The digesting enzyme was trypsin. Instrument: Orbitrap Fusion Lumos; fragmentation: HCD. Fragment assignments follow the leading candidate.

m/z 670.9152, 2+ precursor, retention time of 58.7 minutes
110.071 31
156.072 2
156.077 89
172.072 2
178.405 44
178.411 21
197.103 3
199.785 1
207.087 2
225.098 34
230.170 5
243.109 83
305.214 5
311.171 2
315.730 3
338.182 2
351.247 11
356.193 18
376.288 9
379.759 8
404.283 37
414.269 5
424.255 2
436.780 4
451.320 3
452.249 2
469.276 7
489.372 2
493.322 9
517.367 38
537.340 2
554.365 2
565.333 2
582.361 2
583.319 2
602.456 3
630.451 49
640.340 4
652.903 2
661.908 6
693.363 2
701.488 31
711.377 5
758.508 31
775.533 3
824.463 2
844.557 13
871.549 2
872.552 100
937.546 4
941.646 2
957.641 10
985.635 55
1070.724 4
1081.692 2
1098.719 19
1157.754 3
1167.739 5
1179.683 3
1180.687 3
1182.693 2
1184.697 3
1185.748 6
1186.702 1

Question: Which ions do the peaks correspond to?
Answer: {"156.077": "y1 +H", "243.109": "y2 +S", "356.193": "y3 +L", "469.276": "y4 +L", "583.319": "y5 +N", "640.340": "y6 +G", "711.377": "y7 +A", "824.463": "y8 +L", "937.546": "y9 +I", "404.283": "b1 +[TMTpro]-V", "517.367": "b2 +I", "630.451": "b3 +L", "701.488": "b4 +A", "758.508": "b5 +G", "872.552": "b6 +N", "985.635": "b7 +L", "1098.719": "b8 +L", "1185.748": "b9 +S", "225.098": "y2-H2O", "338.182": "y3-H2O", "693.363": "y7-H2O", "1081.692": "b8-NH3", "1167.739": "b9-H2O", "376.288": "a1", "489.372": "a2", "602.456": "a3", "844.557": "a6", "957.641": "a7", "1070.724": "a8", "1157.754": "a9", "661.908": "precursor-H2O^2", "172.072": "int(GN)", "110.071": "imm(H)", "305.214": "cleaved tag"}

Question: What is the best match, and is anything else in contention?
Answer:
1. [TMTpro]-VILAGNLLSH (confident, 99%)

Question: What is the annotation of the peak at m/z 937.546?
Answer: The ion y9 gives the peak at m/z 937.546; it corresponds to the last 9 residues (ILAGNLLSH), charge 1+.